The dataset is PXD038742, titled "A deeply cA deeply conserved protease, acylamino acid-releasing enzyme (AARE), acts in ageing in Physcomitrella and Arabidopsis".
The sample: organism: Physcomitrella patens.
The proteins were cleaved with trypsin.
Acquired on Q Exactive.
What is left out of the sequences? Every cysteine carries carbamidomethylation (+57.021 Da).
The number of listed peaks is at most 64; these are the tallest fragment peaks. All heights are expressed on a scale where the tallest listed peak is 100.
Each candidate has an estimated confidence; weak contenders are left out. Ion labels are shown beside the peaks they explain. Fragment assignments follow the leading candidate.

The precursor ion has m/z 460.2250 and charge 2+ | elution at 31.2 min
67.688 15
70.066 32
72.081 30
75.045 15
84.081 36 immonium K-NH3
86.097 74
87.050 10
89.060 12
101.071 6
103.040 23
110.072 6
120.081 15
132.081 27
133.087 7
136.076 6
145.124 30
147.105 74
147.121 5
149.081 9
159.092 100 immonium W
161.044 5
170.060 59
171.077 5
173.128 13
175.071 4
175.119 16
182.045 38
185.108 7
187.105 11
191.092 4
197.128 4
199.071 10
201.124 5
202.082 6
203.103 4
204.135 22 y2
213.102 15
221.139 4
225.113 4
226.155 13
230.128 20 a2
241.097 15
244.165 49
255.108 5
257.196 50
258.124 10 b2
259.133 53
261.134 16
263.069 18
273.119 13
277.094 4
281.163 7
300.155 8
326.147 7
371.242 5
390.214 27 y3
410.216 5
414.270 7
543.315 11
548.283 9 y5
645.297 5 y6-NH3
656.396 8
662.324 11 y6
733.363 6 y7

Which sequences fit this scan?
WANSAWGK
Estimated probability: 0.99
Next best: none close

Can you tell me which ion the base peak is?
Ion immonium W is the peak at m/z 159.092: the immonium ion of tryptophan.